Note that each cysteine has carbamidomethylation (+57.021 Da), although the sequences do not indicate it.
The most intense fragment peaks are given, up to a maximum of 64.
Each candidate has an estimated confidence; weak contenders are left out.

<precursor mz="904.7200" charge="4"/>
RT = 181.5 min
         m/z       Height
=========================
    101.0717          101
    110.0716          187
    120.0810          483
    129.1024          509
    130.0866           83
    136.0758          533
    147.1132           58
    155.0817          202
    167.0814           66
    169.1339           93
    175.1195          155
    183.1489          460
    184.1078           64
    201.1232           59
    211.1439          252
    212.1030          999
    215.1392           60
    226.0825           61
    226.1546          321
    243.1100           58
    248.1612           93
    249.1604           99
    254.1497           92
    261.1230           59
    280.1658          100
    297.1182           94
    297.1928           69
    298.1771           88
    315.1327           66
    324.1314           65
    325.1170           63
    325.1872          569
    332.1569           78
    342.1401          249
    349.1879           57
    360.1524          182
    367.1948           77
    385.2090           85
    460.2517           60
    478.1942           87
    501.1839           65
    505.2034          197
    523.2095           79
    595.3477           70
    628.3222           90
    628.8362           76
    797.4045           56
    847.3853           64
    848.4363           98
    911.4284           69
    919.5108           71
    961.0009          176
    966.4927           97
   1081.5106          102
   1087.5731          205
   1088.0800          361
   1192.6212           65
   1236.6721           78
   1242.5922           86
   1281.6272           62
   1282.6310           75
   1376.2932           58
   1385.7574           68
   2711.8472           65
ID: SSGGAYPN(deam)IPLSSPLPGVPKPVFATVDGQEKFETK, tentative, 50%; else SSGGAYPNIPLSSPLPGVPKPVFATVDGQEKFETK via the M+1 peak, tentative, 40%
Organism: Homo sapiens
Fragment matches (first sequence):
imm(Q): 101.0717
imm(F): 120.0810
y1-H2O: 129.1024
y1-NH3: 130.0866
imm(Y): 136.0758
y1: 147.1132
y2: 248.1612
internal-PGV: 254.1497
internal-PLS-H2O: 280.1658
internal-PLS: 298.1771
a5: 332.1569
b5-H2O: 342.1401
b5: 360.1524
internal-PLSS: 385.2090
b6-H2O: 505.2034
b6: 523.2095
internal-PLSSPL: 595.3477
y15++: 848.4363
b20++: 961.0009
y8: 966.4927
y9: 1081.5106
y20++: 1087.5731
y20++ isotope: 1088.0800
y11: 1281.6272
y11 isotope: 1282.6310

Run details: Material from Homo sapiens was analysed. Experimental condition: material: primary fibroblasts; treatment: untreated control; extract: nuclear protein fraction; method: LC-MS/MS Q Exactive, data-dependent, label-free. Fragmentation = HCD.